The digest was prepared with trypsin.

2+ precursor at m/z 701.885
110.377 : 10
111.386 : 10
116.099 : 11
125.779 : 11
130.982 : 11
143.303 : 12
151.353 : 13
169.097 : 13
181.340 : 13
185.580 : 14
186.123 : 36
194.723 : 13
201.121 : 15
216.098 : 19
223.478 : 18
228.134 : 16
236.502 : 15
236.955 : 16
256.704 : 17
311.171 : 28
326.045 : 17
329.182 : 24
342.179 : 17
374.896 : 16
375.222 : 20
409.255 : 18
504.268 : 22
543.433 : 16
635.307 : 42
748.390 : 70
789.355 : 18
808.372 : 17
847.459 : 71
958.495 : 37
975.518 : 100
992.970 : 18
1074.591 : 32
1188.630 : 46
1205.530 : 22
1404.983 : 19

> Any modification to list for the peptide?
No.

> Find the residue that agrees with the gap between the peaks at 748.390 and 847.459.
It works out to 99.069, which fits valine (V) (residue mass 99.068).

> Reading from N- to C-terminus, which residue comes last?
The residue is lysine (K).

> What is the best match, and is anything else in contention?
{"ITNVQVIMEVEK": "confident"}

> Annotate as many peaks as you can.
216.098: int(TN)
228.134: int(VQ)
311.171: b3-H2O
329.182: b3
342.179: int(NVQ)
375.222: y3
504.268: y4
635.307: y5
748.390: y6
847.459: y7
958.495: y8-NH3
975.518: y8
1074.591: y9
1188.630: y10

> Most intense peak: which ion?
The ion observed at m/z 975.518 is y8. It represents the last 8 residues (QVIMEVEK), charge 1+.

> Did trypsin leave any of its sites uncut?
Missed cleavages: none.